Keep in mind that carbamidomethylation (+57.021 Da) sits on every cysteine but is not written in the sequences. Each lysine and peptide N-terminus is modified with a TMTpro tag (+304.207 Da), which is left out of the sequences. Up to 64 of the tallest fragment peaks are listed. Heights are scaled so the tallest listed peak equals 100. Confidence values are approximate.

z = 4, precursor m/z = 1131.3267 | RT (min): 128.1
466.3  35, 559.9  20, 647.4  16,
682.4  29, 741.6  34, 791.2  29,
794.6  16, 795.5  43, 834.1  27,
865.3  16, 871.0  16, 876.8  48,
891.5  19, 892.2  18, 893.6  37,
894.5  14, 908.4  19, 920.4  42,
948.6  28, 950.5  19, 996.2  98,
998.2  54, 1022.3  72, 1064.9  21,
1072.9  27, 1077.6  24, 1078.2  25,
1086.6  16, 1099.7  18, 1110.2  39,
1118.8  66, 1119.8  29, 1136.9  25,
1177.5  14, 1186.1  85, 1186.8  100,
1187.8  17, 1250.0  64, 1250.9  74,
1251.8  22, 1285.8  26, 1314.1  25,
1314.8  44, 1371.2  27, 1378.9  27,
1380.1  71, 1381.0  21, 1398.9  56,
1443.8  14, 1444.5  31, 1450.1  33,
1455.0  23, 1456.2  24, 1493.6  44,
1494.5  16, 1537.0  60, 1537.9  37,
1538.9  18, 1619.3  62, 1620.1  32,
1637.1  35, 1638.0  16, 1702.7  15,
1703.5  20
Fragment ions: y4 at 466.3 | y6 +TD at 682.4 | y7 +L at 795.5 | y8 +I at 908.4 | y10 +PL at 1118.8 | y10^2 at 559.9 | y11 +M at 1250.0 | y12 +E at 1378.9 | y13 +A at 1450.1 | y14 +S at 1537.0 | y23^2 at 1314.1 | y23^3 at 876.8 | y29^2 at 1619.3 | b3 +ENV at 647.4 | b4 +F at 794.6 | b5 +V at 893.6 | b6 +G at 950.5 | b9 +PTH at 1285.8 | b11^2 +PV at 741.6 | b13^2 +GQ at 834.1 | b16^2 +DNF at 1022.3 | b17^2 +T at 1072.9 | b18^2 +Q at 1136.9 | b19^2 +V at 1186.1 | b20^2 +Q[Deamidated] at 1250.9 | b23^2 +QMQ at 1444.5 | b35^3 at 1398.9 | b19-18^2 at 1177.5 | b14^2 or y8-17 at 891.5 | y24^2 or b22-18^2 at 1371.2 | b5 isotope at 894.5 | y10 isotope at 1119.8 | y14 isotope at 1537.9
Top candidate: ENVFVGPTHPVGQDNFTQVQ[Deamidated]QMQVSAEMPLILTDHPGR
Confidence: unlikely
Alternatives: ENVFVGPTHPVGQDNFTQ[Deamidated]VQQMQVSAEMPLILTDHPGR (unlikely); ENVFVGPTHPVGQDN[Deamidated]FTQVQQMQVSAEMPLILTDHPGR (unlikely); ENVFVGPTHPVGQDNFTQVQQMQVSAEMPLILTDHPGR selected as M+1 (unlikely)
Neutral mass: 4521.278 Da

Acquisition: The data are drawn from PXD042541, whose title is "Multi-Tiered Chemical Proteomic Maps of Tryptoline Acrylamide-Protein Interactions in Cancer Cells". The specimen is from Homo sapiens. Proteolysis was carried out with trypsin. These are CID spectra. Low-resolution MS/MS; allow 0.5 m/z on fragment masses.